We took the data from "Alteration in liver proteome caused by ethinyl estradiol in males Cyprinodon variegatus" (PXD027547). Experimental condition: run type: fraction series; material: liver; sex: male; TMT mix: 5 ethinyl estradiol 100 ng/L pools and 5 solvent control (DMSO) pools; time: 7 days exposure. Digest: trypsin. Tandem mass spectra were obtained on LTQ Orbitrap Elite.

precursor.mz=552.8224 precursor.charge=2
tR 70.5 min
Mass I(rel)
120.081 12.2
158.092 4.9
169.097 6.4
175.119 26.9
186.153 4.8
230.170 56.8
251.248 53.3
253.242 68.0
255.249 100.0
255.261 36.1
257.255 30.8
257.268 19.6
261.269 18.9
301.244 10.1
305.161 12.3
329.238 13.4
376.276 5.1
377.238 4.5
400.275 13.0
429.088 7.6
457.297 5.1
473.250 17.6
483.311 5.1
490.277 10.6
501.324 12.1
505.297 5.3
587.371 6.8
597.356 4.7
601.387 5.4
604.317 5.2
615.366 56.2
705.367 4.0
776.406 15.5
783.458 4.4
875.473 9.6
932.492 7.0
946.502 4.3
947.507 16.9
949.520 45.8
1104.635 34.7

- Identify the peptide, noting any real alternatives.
  (+229.16)-VATNPAFR (very strong, 99%)

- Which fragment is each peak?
  120.081 = Imm-F, 158.092 = y1-NH3, 175.119 = y1, 230.170 = intact tag, 301.244 = a1, 305.161 = y2-NH3, 329.238 = b1, 400.275 = b2, 473.250 = y4-NH3, 483.311 = b3-H2O, 490.277 = y4, 501.324 = b3, 587.371 = a4, 597.356 = b4-H2O, 604.317 = y5, 615.366 = b4, 705.367 = y6, 776.406 = y7, 783.458 = b6, 1104.635 = prec

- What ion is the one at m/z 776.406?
  The m/z 776.406 peak is y7, meaning the last 7 residues (ATNPAFR), charge 1+.

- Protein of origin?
  Atlastin 3 (A0A3Q2G1F7), residues 250 to 257.

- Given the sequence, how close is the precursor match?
  The computed m/z is 552.8218; the error is therefore +1.1 ppm.